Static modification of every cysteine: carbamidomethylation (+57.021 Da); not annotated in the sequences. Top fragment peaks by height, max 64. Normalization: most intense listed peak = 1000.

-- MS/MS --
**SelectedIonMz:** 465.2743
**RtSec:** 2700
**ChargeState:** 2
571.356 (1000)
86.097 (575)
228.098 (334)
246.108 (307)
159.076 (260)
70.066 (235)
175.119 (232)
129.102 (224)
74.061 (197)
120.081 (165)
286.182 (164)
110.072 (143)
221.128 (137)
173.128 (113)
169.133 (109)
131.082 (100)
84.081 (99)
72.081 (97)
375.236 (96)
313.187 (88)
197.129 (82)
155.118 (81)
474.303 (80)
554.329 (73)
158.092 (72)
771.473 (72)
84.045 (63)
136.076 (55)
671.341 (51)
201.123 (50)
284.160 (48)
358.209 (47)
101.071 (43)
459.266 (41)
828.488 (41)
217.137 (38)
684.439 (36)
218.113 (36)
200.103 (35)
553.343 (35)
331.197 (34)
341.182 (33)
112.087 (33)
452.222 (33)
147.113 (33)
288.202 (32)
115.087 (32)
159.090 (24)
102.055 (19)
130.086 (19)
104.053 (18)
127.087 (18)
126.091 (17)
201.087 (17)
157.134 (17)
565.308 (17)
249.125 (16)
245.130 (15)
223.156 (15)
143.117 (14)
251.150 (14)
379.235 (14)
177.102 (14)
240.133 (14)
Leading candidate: TGSLPVSIR
Assignment confidence: 0.99
Chemical formula: C40H72N12O13 | Monoisotopic mass: 928.5342 Da | Cleavages seen: 8 of 8 | Measured neutral mass: 928.534 Da | Order taken from the database: none
Peak labels: 175.119 [y1] | 288.202 [y2] | 375.236 [y3] | 474.303 [y4] | 571.356 [y5] | 286.182 [y5 2+] | 684.439 [y6] | 771.473 [y7] | 828.488 [y8] | 159.076 [b2] | 246.108 [b3] | 158.092 [y1-NH3] | 358.209 [y3-NH3] | 553.343 [y5-H2O] | 554.329 [y5-NH3] | 228.098 [b3-H2O] | 341.182 [b4-H2O] | 74.061 [a1] | 131.082 [a2] | 218.113 [a3] | 169.133 [int PV-CO] | 173.128 [int SL-CO] | 197.129 [int PV] | 201.123 [int SL] | 284.160 [int PVS] | 70.066 [P immonium] | 72.081 [V immonium] | 86.097 [L/I immonium] | 112.087 [R-NH3 immonium]

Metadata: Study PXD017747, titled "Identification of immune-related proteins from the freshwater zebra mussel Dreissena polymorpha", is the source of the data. Source organism: Dreissena polymorpha. Hemolymph centrifuged into hemocytes (Tri-reagent extraction) and plasma (acetone precipitation); short SDS-PAGE migration, single band, trypsin digestion; nanoLC C18 90 min gradient, Q Exactive HF data-dependent Top20, spectral counting. Enzyme: trypsin. Run on Q Exactive HF.